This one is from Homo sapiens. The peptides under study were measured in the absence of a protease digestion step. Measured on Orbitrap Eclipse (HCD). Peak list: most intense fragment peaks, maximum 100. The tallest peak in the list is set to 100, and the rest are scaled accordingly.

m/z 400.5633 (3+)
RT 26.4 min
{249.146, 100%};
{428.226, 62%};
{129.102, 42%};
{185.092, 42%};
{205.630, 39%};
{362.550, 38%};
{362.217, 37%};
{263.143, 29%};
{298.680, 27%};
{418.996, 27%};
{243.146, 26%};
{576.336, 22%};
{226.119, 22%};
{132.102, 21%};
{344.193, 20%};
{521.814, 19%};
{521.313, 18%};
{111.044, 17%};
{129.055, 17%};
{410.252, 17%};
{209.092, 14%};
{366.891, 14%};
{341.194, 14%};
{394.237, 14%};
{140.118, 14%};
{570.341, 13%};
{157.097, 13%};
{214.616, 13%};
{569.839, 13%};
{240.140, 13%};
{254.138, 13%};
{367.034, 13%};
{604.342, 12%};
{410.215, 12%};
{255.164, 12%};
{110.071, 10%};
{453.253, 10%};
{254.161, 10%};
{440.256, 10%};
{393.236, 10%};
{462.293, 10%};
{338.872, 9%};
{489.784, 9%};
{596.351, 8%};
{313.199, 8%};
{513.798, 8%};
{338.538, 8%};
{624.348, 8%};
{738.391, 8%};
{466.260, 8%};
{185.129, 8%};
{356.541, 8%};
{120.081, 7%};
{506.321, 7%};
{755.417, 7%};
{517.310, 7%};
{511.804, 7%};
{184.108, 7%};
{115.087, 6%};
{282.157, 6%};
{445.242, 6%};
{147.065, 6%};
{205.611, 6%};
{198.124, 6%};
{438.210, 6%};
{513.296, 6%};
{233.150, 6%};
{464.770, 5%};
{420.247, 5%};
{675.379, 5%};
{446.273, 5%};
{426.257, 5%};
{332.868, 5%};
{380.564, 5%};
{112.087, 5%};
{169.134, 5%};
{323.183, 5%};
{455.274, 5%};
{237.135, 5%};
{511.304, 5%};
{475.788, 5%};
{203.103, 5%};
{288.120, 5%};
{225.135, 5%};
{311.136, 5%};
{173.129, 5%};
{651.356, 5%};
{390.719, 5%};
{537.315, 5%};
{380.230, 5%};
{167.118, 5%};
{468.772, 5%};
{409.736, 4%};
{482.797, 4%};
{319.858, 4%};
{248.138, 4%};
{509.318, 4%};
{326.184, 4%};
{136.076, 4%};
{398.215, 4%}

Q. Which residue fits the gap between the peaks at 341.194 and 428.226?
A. A difference of 87.032 is observed; it matches serine (S), residue mass 87.032.

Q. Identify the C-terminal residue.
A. L/I, leucine or isoleucine.

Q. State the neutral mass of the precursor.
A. Take the m/z, subtract 1.00728, multiply what remains by 3, and you get 1198.668 Da.

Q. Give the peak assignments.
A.
* 132.102 = y1 +L
* 233.150 = y2 +T
* 462.293 = y4 +KT
* 576.336 = y5 +N
* 185.092 = b2 +SP
* 341.194 = b3 +R
* 428.226 = b4 +S
* 214.616 = b4++
* 263.143 = b5++ +P
* 624.348 = b6 +V
* 738.391 = b7 +N
* 323.183 = b3-H2O
* 410.215 = b4-H2O
* 205.611 = b4-H2O++
* 254.138 = b5-H2O++
* 157.097 = a2
* 313.199 = a3
* 596.351 = a6
* 326.184 = int NKT-H2O
* 344.193 = int NKT
* 445.242 = int NKTT
* 537.315 = int PRSPV
* 651.356 = int PRSPVN
* 112.087 = immonium R-NH3

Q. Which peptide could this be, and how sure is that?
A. SPRSPVNKTTL [confident, 99%]